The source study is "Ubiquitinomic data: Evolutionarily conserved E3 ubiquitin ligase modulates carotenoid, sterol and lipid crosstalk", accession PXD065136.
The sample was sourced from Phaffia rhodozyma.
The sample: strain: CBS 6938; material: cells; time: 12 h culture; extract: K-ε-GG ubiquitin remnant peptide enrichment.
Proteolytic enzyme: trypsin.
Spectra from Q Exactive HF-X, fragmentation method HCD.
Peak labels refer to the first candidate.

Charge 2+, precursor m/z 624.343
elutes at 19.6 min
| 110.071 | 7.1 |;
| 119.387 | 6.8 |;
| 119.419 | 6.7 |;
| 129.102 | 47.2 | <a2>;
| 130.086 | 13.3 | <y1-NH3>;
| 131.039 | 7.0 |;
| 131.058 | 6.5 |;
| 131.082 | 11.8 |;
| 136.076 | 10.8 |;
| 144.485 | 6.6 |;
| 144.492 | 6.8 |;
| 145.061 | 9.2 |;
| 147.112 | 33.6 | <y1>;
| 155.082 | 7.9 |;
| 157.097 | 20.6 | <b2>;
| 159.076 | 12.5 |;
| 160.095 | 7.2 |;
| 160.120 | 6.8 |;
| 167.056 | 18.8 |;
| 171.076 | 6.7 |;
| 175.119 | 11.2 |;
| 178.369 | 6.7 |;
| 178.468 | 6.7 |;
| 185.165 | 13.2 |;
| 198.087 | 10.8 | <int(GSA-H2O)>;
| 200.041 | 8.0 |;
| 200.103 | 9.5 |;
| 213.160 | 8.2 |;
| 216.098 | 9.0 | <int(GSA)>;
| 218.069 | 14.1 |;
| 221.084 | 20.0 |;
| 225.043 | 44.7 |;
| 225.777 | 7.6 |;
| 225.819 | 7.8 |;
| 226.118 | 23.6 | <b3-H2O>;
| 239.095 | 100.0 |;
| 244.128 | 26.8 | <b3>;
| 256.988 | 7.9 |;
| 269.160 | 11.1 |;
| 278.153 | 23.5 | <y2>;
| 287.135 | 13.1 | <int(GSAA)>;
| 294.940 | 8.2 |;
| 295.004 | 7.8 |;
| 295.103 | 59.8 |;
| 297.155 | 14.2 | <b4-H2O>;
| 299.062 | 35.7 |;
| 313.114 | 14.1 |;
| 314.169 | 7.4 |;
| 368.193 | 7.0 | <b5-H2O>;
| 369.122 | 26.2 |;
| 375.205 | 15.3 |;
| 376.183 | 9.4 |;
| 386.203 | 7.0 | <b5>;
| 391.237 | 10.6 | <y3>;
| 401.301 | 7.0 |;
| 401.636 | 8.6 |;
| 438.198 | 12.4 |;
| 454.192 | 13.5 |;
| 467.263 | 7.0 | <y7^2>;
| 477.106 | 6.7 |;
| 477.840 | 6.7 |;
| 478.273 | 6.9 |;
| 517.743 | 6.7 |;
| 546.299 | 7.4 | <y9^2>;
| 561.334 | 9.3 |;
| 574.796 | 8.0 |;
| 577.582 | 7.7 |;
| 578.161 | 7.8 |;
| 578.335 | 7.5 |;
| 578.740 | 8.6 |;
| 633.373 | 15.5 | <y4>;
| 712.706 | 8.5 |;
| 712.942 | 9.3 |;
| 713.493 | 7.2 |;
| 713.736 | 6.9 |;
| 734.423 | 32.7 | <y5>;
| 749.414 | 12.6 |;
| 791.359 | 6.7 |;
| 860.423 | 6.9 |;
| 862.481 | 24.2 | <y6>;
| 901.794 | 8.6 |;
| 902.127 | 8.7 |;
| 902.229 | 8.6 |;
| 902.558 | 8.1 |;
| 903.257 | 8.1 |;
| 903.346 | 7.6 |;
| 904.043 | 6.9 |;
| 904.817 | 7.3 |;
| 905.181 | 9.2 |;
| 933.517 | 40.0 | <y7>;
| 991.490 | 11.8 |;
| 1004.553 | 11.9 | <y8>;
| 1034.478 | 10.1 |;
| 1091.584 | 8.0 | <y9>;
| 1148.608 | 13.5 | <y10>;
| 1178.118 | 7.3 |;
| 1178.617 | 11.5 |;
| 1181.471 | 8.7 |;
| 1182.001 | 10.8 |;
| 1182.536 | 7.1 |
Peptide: VGSAAQTK(+114.04)IMK (99%)
Molecular formula: C52H94N16O17S
Explained intensity: 31%
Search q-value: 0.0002
From protein: ATP synthase subunit alpha (A0A0F7SX45)
Position in protein: 408-418
Organism: Phaffia rhodozyma
Neutral mass: 1246.671 Da
Residues whose order the peaks leave open: none